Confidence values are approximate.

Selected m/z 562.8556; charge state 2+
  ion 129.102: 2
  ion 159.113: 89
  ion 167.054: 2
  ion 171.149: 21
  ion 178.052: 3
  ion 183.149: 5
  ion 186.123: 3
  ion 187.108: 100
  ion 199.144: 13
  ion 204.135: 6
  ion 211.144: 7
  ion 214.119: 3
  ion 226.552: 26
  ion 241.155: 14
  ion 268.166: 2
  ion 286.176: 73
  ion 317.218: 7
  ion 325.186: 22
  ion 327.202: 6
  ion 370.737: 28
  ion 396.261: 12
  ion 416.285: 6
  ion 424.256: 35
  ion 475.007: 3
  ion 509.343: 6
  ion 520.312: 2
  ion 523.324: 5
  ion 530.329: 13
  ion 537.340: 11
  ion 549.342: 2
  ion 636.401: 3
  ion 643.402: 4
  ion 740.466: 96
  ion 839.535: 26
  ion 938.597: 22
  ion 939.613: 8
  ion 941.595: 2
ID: SVVVPINVLGK, 99%
Mods: none; Monoisotopic mass: 1123.6965 Da; Share of listed intensity explained: 86%; Taxon: Fervidobacterium changbaicum; Residues the ladder does not order: S1-V2, P5-I6, G10-K11
Peak identities:
  ion 129.102: 2 (y(1)-H2O)
  ion 159.113: 89 (a(2))
  ion 167.054: 2 (?)
  ion 171.149: 21 (internal VV-CO)
  ion 178.052: 3 (?)
  ion 183.149: 5 (internal PI-CO)
  ion 186.123: 3 (y(2)-H2O)
  ion 187.108: 100 (b(2))
  ion 199.144: 13 (internal VV)
  ion 204.135: 6 (y(2))
  ion 211.144: 7 (internal PI)
  ion 214.119: 3 (internal NV)
  ion 226.552: 26 (?)
  ion 241.155: 14 (?)
  ion 268.166: 2 (b(3)-H2O)
  ion 286.176: 73 (b(3))
  ion 317.218: 7 (y(3))
  ion 325.186: 22 (internal PIN)
  ion 327.202: 6 (internal INV)
  ion 370.737: 28 (y(7)++)
  ion 396.261: 12 (?)
  ion 416.285: 6 (y(4))
  ion 424.256: 35 (internal VPIN)
  ion 475.007: 3 (?)
  ion 509.343: 6 (?)
  ion 520.312: 2 (?)
  ion 523.324: 5 (?)
  ion 530.329: 13 (y(5))
  ion 537.340: 11 (internal PINVL)
  ion 549.342: 2 (?)
  ion 636.401: 3 (?)
  ion 643.402: 4 (?)
  ion 740.466: 96 (y(7))
  ion 839.535: 26 (y(8))
  ion 938.597: 22 (y(9))
  ion 939.613: 8 (?)
  ion 941.595: 2 (?)

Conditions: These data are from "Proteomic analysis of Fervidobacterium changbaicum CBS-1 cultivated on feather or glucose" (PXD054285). This sample is of Fervidobacterium changbaicum origin. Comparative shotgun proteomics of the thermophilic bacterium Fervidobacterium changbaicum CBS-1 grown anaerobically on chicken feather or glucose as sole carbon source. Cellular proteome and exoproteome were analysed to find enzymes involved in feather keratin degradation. Experimental condition: strain: CBS-1; genome: CP026721. For digestion, trypsin was used. The mass spectrometer used for acquisition was Orbitrap Exploris 480.